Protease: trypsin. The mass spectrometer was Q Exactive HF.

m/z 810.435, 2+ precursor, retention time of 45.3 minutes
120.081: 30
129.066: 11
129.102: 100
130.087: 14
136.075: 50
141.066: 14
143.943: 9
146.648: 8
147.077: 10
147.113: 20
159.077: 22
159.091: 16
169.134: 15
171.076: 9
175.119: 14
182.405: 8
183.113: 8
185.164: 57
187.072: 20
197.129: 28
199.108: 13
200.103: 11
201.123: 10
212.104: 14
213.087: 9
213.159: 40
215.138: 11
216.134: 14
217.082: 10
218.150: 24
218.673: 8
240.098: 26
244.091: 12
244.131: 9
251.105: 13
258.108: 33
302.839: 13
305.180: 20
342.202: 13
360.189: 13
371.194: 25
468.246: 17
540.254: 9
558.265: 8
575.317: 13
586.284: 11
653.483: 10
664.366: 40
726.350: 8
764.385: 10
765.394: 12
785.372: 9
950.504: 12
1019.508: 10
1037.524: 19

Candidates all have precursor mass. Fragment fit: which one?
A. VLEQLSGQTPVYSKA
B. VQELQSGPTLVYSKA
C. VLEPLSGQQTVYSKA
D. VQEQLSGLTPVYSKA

Candidate A. Matched b and y ions by option: 8 for A, 3 for B, 5 for C and 4 for D.

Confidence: confident, 99%
Peak annotations: 185.164 a2+, 136.075 Y immonium, 213.159 b2+, 664.366 y6+, 371.194 int. LEQ, 218.150 y2+, 305.180 y3+, 1037.524 y10+, 468.246 y4+, 360.189 int. PVY, 342.202 b3+, 575.317 int. PVYSK, 950.504 y9+, 201.123 y2-NH3+, 1019.508 y10-H2O+